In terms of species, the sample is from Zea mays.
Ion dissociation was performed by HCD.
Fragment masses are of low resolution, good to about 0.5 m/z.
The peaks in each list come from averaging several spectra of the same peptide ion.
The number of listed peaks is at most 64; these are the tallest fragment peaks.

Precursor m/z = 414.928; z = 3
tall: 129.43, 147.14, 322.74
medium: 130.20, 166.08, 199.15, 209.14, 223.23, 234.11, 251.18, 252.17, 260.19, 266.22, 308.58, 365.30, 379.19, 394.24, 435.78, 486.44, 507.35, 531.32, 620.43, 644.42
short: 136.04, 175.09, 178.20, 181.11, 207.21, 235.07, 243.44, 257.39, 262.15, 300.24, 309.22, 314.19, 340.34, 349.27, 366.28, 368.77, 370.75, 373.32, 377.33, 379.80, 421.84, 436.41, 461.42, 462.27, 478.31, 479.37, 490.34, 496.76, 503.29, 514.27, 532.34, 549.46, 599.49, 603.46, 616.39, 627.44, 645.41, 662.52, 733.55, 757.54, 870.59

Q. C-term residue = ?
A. The residue is lysine (K).

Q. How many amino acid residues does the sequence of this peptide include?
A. 11 residues.

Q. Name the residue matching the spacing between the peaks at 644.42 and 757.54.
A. A gap of 113.12 fits leucine or isoleucine (L/I), residue mass 113.08.

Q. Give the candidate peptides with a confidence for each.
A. IHAANHLLLIK (near certain)

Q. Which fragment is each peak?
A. {"147.14": "y(1)", "260.19": "y(2)", "373.32": "y(3)", "486.44": "y(4)", "599.49": "y(5)", "300.24": "y(5)²⁺", "368.77": "y(6)²⁺", "461.42": "y(8)²⁺", "496.76": "y(9)²⁺", "377.33": "y(10)³⁺", "251.18": "b(2)", "507.35": "b(5)", "644.42": "b(6)", "322.74": "b(6)²⁺", "757.54": "b(7)", "379.19": "b(7)²⁺", "870.59": "b(8)", "435.78": "b(8)²⁺", "490.34": "b(5)-NH3", "223.23": "a(2)", "365.30": "a(4)", "645.41": "b(6) 13C"}

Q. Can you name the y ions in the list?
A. y1, y2, y3, y4, y5, y6, y8, y9 and y10.